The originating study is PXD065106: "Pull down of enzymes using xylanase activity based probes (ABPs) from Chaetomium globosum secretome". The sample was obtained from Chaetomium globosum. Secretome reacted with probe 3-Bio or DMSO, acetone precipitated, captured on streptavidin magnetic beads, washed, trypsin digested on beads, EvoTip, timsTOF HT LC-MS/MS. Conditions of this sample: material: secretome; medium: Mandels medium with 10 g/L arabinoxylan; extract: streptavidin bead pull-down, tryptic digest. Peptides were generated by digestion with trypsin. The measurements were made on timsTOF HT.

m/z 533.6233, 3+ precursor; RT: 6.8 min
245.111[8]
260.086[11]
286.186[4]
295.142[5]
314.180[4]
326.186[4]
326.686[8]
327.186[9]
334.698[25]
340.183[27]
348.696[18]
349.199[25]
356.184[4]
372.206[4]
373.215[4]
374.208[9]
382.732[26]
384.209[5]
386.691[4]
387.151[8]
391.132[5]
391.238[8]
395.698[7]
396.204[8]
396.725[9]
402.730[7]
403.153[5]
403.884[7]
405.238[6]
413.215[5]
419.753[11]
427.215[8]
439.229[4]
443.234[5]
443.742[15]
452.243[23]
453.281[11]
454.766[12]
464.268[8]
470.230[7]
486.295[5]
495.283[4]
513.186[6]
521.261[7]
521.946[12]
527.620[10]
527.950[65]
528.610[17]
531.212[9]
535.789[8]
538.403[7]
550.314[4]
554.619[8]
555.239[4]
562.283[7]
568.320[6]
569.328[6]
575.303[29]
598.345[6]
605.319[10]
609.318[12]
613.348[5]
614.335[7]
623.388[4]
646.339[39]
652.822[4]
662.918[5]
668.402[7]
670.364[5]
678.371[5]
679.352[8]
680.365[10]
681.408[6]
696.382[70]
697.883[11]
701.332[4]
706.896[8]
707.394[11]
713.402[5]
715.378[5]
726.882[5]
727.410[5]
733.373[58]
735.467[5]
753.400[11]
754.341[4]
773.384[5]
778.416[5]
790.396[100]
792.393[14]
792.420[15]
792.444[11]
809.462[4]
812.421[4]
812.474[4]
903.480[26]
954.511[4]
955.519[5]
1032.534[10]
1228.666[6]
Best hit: WGKPVGALGSADEALK 0.99
Modifications: none | Monoisotopic mass: 1597.8464 Da | Error: +1.0 ppm | Explained intensity: 52% | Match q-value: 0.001 | From protein: Catalase (CHGG_02976, Q2H9X8) | Species: Chaetomium globosum | Residues the ladder does not order: P4-V5, G6-A7, D12-L15
Interpreted peaks: 340.183: b7-17(2+); 348.696: b7(2+); 372.206: b3; 386.691: y8-18(2+); 387.151: int(ADEA); 395.698: y8(2+); 396.725: b8-17(2+); 405.238: b8(2+); 443.234: y9-18(2+); 452.243: y9(2+); 527.620: p-18(3+); 527.950: p-17(3+); 550.314: b5-18; 568.320: b5; 575.303: y5; 605.319: y13-18(2+); 614.335: y13(2+); 646.339: y6; 678.371: y14(2+); 679.352: b7-17; 696.382: b7; 697.883: y15-18(2+); 706.896: y15(2+); 707.394: y15(2+)+i; 726.882: b15(2+); 733.373: y7; 790.396: y8; 792.444: b8-17; 809.462: b8; 903.480: y9